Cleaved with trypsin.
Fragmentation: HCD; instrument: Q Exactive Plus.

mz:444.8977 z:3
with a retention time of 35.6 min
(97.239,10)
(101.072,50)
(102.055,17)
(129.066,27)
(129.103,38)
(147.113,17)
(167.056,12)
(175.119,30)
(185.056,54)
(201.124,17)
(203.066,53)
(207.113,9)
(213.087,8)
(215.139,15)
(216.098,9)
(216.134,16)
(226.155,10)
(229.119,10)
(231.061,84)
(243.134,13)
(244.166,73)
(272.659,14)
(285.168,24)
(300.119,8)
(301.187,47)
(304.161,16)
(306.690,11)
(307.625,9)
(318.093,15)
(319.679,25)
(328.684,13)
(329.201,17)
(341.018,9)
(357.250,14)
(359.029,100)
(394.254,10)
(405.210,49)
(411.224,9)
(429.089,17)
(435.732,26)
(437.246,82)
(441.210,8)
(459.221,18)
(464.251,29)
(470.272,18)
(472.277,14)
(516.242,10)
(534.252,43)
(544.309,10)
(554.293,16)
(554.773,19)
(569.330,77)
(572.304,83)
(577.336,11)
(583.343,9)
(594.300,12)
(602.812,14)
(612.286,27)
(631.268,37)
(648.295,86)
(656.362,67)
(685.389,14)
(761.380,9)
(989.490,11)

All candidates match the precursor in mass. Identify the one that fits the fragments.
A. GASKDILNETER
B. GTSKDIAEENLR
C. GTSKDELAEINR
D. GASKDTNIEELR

It's A: GASKDILNETER.

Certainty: 99%
Fragment matches: 175.119 y1 | 304.161 y2 | 405.210 y3 | 534.252 y4 | 648.295 y5 | 761.380 y6 | 989.490 y8 | 602.812 y10++ | 129.066 b2 | 216.098 b3 | 459.221 b5 | 572.304 b6 | 685.389 b7 | 516.242 y4-H2O | 631.268 y5-NH3 | 594.300 y10-NH3++ | 441.210 b5-H2O | 554.293 b6-H2O | 101.072 a2 | 544.309 a6 | 102.055 immonium E
Another precursor seems to contribute: DDSPDLPK (2+), giving 147.113 y1 | 231.061 b2 | 244.166 y2 | 318.093 b3 | 357.250 y3 | 472.277 y4 | 569.330 y5 | 656.362 y6